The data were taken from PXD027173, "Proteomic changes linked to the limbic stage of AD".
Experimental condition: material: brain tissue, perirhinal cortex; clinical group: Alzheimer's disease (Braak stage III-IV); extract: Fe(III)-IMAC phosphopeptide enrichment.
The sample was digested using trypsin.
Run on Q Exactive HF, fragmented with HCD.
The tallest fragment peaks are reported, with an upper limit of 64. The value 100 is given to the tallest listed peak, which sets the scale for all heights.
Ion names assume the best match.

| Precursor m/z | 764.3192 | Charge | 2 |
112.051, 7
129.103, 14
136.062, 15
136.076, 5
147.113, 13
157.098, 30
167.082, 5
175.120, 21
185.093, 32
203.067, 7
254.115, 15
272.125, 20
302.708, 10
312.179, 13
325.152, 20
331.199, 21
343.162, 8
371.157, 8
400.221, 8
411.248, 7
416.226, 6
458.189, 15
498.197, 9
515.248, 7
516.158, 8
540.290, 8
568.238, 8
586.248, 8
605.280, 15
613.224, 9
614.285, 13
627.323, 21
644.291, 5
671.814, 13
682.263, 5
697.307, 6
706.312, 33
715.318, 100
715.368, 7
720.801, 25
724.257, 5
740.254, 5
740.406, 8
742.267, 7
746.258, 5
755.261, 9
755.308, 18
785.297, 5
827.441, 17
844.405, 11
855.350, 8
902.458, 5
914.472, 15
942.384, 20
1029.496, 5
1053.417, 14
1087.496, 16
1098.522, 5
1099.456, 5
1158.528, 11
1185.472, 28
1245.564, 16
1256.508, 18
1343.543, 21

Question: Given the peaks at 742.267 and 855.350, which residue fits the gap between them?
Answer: The residue mass of leucine or isoleucine (L/I) is 113.084, which matches the gap of 113.083.

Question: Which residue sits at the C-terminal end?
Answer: Lysine [K].

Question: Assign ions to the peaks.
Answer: y1-H2O = 129.103 | y1 = 147.113 | a2 = 157.098 | b2-H2O = 167.082 | b2 = 185.093 | b3-H2O = 254.115 | b3 = 272.125 | b4-H2O = 325.152 | y3 = 331.199 | b4 = 343.162 | internal PSAD = 371.157 | y4-H3PO4 = 400.221 | b5 = 458.189 | y4 = 498.197 | y5-H3PO4 = 515.248 | b6-H2O = 568.238 | b6 = 586.248 | y5 = 613.224 | y6-H3PO4 = 644.291 | y13-H3PO4++ = 671.814 | y13++ = 720.801 | y6-H2O = 724.257 | y6 = 742.267 | prec-H2O++ = 755.308 | y8-H3PO4 = 844.405 | y7 = 855.350 | y8 = 942.384 | y9-NH3 = 1053.417 | y10-H3PO4 = 1087.496 | b11-H3PO4 = 1099.456 | y11-H3PO4 = 1158.528 | y10 = 1185.472 | y12-H3PO4 = 1245.564 | y11 = 1256.508 | y12 = 1343.543

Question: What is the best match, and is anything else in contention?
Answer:
1. SPSADQSLEDS(ph)PSK (confident)

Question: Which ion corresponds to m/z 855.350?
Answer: Assignment for m/z 855.350: y7, i.e. the last 7 residues (LEDSPSK), charge 1+.

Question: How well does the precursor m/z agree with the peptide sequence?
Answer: m/z (calc) = 764.3142; error = +6.6 ppm.